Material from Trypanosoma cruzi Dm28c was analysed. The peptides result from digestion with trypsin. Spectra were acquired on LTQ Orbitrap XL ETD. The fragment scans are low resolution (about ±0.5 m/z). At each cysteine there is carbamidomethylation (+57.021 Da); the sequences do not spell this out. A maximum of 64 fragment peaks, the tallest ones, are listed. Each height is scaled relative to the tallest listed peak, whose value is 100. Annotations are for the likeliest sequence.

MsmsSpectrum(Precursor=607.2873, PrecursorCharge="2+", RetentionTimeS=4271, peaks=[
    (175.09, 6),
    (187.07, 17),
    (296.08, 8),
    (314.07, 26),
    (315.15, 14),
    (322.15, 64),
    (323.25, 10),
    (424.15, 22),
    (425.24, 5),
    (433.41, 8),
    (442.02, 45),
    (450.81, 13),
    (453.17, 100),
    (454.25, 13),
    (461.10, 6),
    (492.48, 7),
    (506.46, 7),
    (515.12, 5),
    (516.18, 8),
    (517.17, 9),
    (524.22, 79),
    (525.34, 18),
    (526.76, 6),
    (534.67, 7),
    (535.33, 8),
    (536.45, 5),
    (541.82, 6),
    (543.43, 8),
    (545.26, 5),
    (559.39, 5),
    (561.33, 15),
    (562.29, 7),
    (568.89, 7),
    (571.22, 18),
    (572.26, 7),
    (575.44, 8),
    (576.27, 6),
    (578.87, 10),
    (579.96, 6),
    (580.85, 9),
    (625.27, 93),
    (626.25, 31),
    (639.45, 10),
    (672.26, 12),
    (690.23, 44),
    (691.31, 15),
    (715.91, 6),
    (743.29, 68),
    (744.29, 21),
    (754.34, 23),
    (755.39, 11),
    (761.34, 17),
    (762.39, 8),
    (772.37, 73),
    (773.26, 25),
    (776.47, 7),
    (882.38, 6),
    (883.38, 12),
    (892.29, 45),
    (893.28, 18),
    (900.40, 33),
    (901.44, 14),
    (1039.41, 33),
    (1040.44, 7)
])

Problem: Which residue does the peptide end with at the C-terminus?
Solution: Arginine, R.

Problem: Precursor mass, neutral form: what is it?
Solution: In daltons, 1212.560, from (m/z − 1.00728) × 2.

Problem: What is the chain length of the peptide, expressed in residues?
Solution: Residue count: 10.

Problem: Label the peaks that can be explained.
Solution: 175.09 y1 +R; 322.15 y2 +F; 453.17 y3 +M; 524.22 y4 +A; 625.27 y5 +T; 772.37 y6 +F; 900.40 y7 +Q; 450.81 y7++; 515.12 y8++ +E; 314.07 b3 +[Formyl]-VGE; 442.02 b4 +Q; 690.23 b6 +FT; 761.34 b7 +A; 892.29 b8 +M; 1039.41 b9 +F; 754.34 y6-H2O; 882.38 y7-H2O; 883.38 y7-NH3; 534.67 y9-H2O++; 296.08 b3-H2O; 424.15 b4-H2O; 571.22 b5-H2O; 672.26 b6-H2O; 743.29 b7-H2O; 454.25 y3 isotope; 525.34 y4 isotope; 626.25 y5 isotope; 691.31 b6 isotope; 755.39 y6-H2O isotope; 762.39 b7 isotope; 773.26 y6 isotope; 893.28 b8 isotope; 901.44 y7 isotope; 1040.44 b9 isotope

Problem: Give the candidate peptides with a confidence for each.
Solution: [Formyl]-VGEQFTAMFR
Certainty: probable, 90%
Alternatives: none in contention

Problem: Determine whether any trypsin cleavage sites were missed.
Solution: No missed sites.